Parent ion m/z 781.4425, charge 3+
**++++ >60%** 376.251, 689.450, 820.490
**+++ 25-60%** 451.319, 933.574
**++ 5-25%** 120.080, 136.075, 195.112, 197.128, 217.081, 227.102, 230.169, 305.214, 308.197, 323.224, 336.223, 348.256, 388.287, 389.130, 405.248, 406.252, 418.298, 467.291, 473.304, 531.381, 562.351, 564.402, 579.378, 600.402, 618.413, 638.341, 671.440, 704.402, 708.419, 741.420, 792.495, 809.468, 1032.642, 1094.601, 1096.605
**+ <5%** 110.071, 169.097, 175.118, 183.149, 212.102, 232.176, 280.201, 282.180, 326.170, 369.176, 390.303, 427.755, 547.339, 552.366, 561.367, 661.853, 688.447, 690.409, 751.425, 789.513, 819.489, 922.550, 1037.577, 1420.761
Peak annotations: 217.08 -> internal SE, 305.21 -> cleaved tag, 389.13 -> internal SEGD, 390.30 -> a1, 418.30 -> b1, 451.32 -> y1, 531.38 -> b2, 561.37 -> y2-18, 562.35 -> y2-17, 579.38 -> y2, 600.40 -> b3-18, 618.41 -> b3, 671.44 -> b4-18, 689.45 -> b4, 690.41 -> y3-18, 708.42 -> y3, 792.50 -> a5, 809.47 -> y4, 820.49 -> b5, 922.55 -> y5, 933.57 -> b6, 1032.64 -> b7, 1037.58 -> y6, 1094.60 -> y7, 1420.76 -> b11
Candidates, best first:
* (+304.21)-LLSAMLVSEGDLTEQK(+304.21) (99%)
Modifications: a TMTpro tag on the N-terminus and a TMTpro tag on K16
Chemical formula: C90[13C]14H178N20[15N]4O33S
Precursor mass error: -0.1 ppm
Intensity explained: 59%
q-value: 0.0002
Taxon: Mus musculus
Measured neutral mass: 2341.306 Da
Residues whose order the peaks leave open: S8-E9

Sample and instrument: Derived from Mus musculus. Sample conditions: material: chondrocytes; extract: total protein (unenriched); fraction: 03. The proteins were cleaved with trypsin. Acquired on Orbitrap Fusion Lumos.